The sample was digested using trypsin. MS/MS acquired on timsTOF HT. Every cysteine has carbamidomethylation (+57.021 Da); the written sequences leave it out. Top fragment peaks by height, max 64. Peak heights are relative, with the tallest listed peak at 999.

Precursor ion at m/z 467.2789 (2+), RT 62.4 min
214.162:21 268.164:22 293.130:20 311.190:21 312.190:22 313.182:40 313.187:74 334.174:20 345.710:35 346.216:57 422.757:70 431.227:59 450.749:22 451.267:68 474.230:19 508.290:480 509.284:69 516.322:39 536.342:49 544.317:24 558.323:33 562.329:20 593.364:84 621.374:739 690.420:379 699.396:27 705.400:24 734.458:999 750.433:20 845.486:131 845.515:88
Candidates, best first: {"AQLLGYLR": "firm, 98%"}
Calculated monoisotopic mass: 932.5444 Da; Error: -1.2 ppm; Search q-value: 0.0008; Precursor neutral mass: 932.543 Da; Order not fixed by the main ion series: A1-Q2, Y6-R8
Ions assigned:
311.190,y5²⁺
313.187,b3
334.174,LGY internal
451.267,y3
508.290,y4
621.374,y5
734.458,y6
845.486,y7-NH3